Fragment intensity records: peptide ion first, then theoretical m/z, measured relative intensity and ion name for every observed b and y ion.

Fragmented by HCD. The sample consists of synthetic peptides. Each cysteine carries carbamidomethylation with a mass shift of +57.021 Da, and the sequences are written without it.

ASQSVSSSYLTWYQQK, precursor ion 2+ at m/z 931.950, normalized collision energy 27
147.113[50] <y1+>
159.076[30] <b2+>
275.171[80] <y2+>
287.135[80] <b3+>
374.167[170] <b4+>
403.230[150] <y3+>
473.235[70] <b5+>
560.267[40] <b6+>
566.293[350] <y4+>
647.299[10] <b7+>
734.332[10] <b8+>
752.373[300] <y5+>
852.915[20] <y14++>
853.420[370] <y6+>
966.504[270] <y7+>
1111.527[30] <b11+>
1129.568[220] <y8+>
1216.600[240] <y9+>
1303.632[340] <y10+>
1390.664[999] <y11+>
1489.732[150] <y12+>
1576.764[210] <y13+>

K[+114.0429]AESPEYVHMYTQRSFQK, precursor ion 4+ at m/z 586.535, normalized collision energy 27
147.113[190] <y1+>
275.171[30] <y2+>
314.182[170] <b2+>
442.552[320] <y10+++>
443.225[240] <b3+>
475.575[130] <y11+++>
509.746[40] <b8++>
529.275[170] <y8++>
529.929[150] <y12+++>
530.257[440] <b4+>
578.275[340] <b9++>
594.795[430] <y9++>
605.294[779] <y14+++>
634.305[470] <y15+++>
641.300[40] <b15+++>
643.795[40] <b10++>
663.325[999] <y10++>
677.319[190] <y16+++>
690.323[50] <b16+++>
700.998[90] <y17+++>
712.859[280] <y11++>
733.009[190] <b17+++>
756.352[340] <b6+>
794.390[360] <y12++>
858.912[130] <y13++>
907.438[430] <y14++>
919.416[220] <b7+>
950.954[170] <y15++>
1018.484[130] <b8+>
1057.542[100] <y8+>
1188.583[50] <y9+>

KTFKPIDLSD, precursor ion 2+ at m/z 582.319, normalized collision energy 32
134.045[219] <y1+>
221.077[999] <y2+>
230.150[94] <b2+>
334.161[62] <y3+>
377.218[156] <b3+>
415.742[250] <b7++>
472.284[156] <b8++>
505.313[343] <b4+>
515.800[94] <b9++>
659.325[546] <y6+>
715.450[203] <b6+>
787.420[140] <y7+>
830.477[359] <b7+>
934.488[203] <y8+>
943.561[375] <b8+>
1030.593[47] <b9+>
1035.536[296] <y9+>

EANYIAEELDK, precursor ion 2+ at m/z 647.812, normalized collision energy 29
147.113[50] <y1+>
201.087[110] <b2+>
262.140[110] <y2+>
315.130[200] <b3+>
375.224[90] <y3+>
478.193[90] <b4+>
504.266[120] <y4+>
591.277[20] <b5+>
633.309[170] <y5+>
704.346[999] <y6+>
817.430[599] <y7+>
980.494[170] <y8+>
1094.536[150] <y9+>
1165.573[10] <y10+>

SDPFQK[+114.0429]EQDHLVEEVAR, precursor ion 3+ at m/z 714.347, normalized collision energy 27
175.119[71] <y1+>
203.066[285] <b2+>
300.119[143] <b3+>
474.267[143] <y4+>
476.764[143] <y8++>
534.278[71] <y9++>
598.307[143] <y10++>
603.310[285] <y5+>
662.828[357] <y11++>
702.378[571] <y6+>
783.897[928] <y12++>
815.462[285] <y7+>
847.926[642] <y13++>
921.461[713] <y14++>
952.521[143] <y8+>
969.987[999] <y15++>

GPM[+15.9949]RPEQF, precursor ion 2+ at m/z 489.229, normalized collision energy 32
155.081[320] <b2+>
166.086[999] <y1+>
229.613[70] <b4++>
294.145[120] <y2+>
302.117[60] <b3+>
342.660[210] <b6++>
406.690[709] <b7++>
458.218[549] <b4+>
460.718[360] <y7++>
520.240[150] <y4+>
676.341[509] <y5+>
684.313[839] <b6+>
812.372[500] <b7+>
823.377[529] <y6+>

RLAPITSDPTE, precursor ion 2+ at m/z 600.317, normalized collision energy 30
148.060[100] <y1+>
249.108[100] <y2+>
270.192[10] <b2+>
326.711[50] <b6++>
341.230[110] <b3+>
346.161[519] <y3+>
427.740[10] <b8++>
461.188[50] <y4+>
476.267[60] <b9++>
526.790[20] <b10++>
548.220[10] <y5+>
551.366[190] <b5+>
652.414[100] <b6+>
739.446[90] <b7+>
854.473[999] <b8+>
859.404[30] <y8+>
951.526[20] <b9+>
1052.573[80] <b10+>